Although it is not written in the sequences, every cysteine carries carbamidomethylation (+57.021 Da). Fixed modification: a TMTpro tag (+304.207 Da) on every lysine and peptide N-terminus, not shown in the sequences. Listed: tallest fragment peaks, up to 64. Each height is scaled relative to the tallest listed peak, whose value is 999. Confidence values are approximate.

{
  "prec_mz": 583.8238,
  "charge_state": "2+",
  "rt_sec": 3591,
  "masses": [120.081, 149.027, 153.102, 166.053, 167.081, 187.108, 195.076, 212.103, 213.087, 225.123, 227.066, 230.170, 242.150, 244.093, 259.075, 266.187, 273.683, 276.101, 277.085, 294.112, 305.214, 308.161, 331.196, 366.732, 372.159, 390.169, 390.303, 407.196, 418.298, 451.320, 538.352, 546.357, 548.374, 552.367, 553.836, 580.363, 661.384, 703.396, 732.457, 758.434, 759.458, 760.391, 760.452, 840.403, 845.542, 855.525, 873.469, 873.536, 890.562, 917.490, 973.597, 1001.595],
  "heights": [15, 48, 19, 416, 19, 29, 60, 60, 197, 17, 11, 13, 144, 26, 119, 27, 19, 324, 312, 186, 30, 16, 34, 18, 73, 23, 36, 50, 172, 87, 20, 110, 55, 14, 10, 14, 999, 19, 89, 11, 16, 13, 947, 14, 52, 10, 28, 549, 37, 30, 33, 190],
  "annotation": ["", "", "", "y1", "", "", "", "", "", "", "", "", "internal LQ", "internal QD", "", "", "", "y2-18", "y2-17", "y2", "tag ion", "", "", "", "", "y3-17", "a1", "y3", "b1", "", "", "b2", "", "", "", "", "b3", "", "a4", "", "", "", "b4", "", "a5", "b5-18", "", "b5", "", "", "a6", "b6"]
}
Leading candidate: IQDVLQM(+15.99)
Estimated probability: 99%
Modifications: oxidation on M7; Chemical formula: C44[13C]7H88N10[15N]2O16S; Calculated mass: 1165.6338 Da; Error: -0.6 ppm; Bonds covered: 6 of 6; Protein match: Exocyst complex component 4 (Exoc4, O35382); Position in protein: 390-396; Order not fixed by the main ion series: none

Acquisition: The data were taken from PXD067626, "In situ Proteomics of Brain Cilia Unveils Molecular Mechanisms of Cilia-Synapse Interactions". Organism of origin: Mus musculus. The proteins were cleaved with trypsin. The fragments were produced by HCD.